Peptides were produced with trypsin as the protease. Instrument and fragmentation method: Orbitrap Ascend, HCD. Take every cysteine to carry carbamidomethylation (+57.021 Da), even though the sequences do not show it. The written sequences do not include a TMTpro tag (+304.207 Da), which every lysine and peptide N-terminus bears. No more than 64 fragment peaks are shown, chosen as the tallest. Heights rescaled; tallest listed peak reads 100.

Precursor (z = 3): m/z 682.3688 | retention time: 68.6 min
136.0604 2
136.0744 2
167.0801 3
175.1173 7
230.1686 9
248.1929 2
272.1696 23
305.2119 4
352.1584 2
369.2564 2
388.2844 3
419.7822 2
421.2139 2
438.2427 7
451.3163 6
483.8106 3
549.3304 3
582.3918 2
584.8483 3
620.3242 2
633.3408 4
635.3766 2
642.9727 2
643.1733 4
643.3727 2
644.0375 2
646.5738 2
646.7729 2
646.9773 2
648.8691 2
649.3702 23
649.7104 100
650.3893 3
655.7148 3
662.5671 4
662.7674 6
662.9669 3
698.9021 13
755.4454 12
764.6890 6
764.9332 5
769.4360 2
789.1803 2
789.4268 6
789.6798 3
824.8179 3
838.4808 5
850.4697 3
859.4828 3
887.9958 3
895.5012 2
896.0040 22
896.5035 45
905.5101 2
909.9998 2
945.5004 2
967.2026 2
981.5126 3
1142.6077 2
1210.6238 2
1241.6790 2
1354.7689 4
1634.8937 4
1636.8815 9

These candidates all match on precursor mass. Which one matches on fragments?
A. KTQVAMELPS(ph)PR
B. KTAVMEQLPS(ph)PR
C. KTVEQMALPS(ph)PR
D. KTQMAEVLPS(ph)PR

The answer is D.

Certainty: confident, 99%
Ions assigned:
y1: 175.1173
y2: 272.1696
cleaved tag: 305.2119
b1²⁺: 369.2564
b2²⁺: 419.7822
y4-H3PO4: 438.2427
b3²⁺: 483.8106
b4²⁺: 549.3304
b5²⁺: 584.8483
b6²⁺: 649.3702
precursor-H3PO4³⁺: 649.7104
y6-H3PO4: 650.3893
b7²⁺: 698.9021
b8²⁺: 755.4454
b10-H3PO4²⁺: 838.4808
y8-H3PO4: 850.4697
y9-H3PO4: 981.5126
y11-H3PO4: 1210.6238